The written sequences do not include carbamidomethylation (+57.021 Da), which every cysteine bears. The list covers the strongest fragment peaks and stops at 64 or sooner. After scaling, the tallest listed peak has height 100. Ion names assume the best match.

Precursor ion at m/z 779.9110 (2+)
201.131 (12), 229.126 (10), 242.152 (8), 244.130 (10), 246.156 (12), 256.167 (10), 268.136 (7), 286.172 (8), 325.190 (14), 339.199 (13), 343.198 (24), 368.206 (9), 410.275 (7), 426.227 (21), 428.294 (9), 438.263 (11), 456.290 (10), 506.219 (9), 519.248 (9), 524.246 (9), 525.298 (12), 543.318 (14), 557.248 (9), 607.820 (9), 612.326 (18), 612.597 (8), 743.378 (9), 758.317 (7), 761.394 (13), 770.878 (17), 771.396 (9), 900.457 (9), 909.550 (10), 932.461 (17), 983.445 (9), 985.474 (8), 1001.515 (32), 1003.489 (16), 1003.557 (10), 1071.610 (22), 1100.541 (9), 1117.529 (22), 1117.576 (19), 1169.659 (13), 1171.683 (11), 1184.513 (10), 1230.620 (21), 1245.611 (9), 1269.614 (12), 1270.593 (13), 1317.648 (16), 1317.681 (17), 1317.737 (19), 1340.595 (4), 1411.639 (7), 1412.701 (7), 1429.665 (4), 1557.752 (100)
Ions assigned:
y2-NH3+: 229.126
b2+: 242.152
y2+: 246.156
precursor-NH3++: 771.396
y8+: 932.461
y9-H2O+: 985.474
y9+: 1003.489
y10-NH3+: 1100.541
y10+: 1117.529
y11+: 1230.620
y12+: 1317.648
Proposed peptide: LQSLNAEELSIDAR - fairly confident, 90%
PTMs: none; Formula: C65H111N19O25; Theoretical neutral mass: 1557.7999 Da; Mass error: +4.9 ppm; Matched intensity: 18%; Backbone bonds with an ion: 6 of 13; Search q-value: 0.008; Precursor neutral mass: 1557.807 Da; Residues the ladder does not order: L1-Q2, E7-D12, A13-R14

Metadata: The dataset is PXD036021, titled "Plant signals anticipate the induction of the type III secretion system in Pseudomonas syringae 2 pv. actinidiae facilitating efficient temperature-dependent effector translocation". Species sampled: Pseudomonas syringae. Sample details: material: culture supernatant (secretome); medium: hrp-inducing minimal medium (HIM). The digestion used trypsin. The peptides were measured on TripleTOF 5600.